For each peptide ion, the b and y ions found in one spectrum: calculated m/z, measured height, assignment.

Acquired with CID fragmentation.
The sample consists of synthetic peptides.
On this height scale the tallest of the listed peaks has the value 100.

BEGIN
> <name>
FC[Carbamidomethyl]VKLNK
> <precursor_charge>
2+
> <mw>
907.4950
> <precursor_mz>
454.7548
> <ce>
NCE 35
│ mz │ abundance │ assignment │
│ 147.1128 │ 4 │ y1 │
│ 261.1557 │ 8 │ y2 │
│ 308.1064 │ 48 │ b2 │
│ 374.2398 │ 15 │ y3 │
│ 381.2206 │ 33 │ y6++ │
│ 407.1747 │ 12 │ b3 │
│ 502.3347 │ 21 │ y4 │
│ 535.2697 │ 3 │ b4 │
│ 601.4032 │ 100 │ y5 │
│ 648.3538 │ 8 │ b5 │
│ 761.4338 │ 14 │ y6 │
│ 762.3967 │ 22 │ b6 │
END

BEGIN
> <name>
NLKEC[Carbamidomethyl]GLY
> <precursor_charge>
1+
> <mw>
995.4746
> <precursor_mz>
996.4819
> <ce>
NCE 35
│ mz │ abundance │ assignment │
│ 356.2292 │ 3 │ b3 │
│ 485.2718 │ 22 │ b4 │
│ 512.2173 │ 2 │ y4 │
│ 641.2599 │ 6 │ y5 │
│ 645.3025 │ 18 │ b5 │
│ 702.3239 │ 9 │ b6 │
│ 769.3549 │ 48 │ y6 │
│ 815.4080 │ 100 │ b7 │
│ 882.4390 │ 10 │ y7 │
END

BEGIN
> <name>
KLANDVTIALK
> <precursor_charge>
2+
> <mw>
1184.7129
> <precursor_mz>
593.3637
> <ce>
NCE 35
│ mz │ abundance │ assignment │
│ 242.1863 │ 12 │ b2 │
│ 260.1969 │ 14 │ y2 │
│ 313.2234 │ 7 │ b3 │
│ 331.2340 │ 14 │ y3 │
│ 371.7083 │ 3 │ b7++ │
│ 427.2664 │ 5 │ b4 │
│ 444.3181 │ 12 │ y4 │
│ 463.7689 │ 7 │ b9++ │
│ 520.3110 │ 2 │ b10++ │
│ 529.3162 │ 6 │ y10++ │
│ 542.2933 │ 18 │ b5 │
│ 545.3657 │ 15 │ y5 │
│ 641.3617 │ 7 │ b6 │
│ 644.4341 │ 31 │ y6 │
│ 742.4094 │ 7 │ b7 │
│ 759.4611 │ 22 │ y7 │
│ 855.4935 │ 22 │ b8 │
│ 873.5040 │ 36 │ y8 │
│ 926.5306 │ 38 │ b9 │
│ 944.5411 │ 100 │ y9 │
│ 1039.6146 │ 43 │ b10 │
│ 1057.6252 │ 94 │ y10 │
END

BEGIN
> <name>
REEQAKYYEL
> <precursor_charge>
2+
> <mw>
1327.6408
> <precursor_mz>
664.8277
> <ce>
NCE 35
│ mz │ abundance │ assignment │
│ 261.1445 │ 5 │ y2 │
│ 286.1510 │ 6 │ b2 │
│ 371.6957 │ 2 │ b6++ │
│ 415.1936 │ 18 │ b3 │
│ 424.2078 │ 11 │ y3 │
│ 453.2274 │ 24 │ b7++ │
│ 522.2559 │ 2 │ y8++ │
│ 534.7591 │ 40 │ b8++ │
│ 543.2521 │ 30 │ b4 │
│ 586.7772 │ 7 │ y9++ │
│ 587.2712 │ 13 │ y4 │
│ 599.2804 │ 59 │ b9++ │
│ 614.2892 │ 66 │ b5 │
│ 715.3661 │ 9 │ y5 │
│ 742.3842 │ 100 │ b6 │
│ 786.4033 │ 4 │ y6 │
│ 905.4476 │ 53 │ b7 │
│ 914.4618 │ 4 │ y7 │
│ 1043.5044 │ 2 │ y8 │
│ 1068.5109 │ 25 │ b8 │
END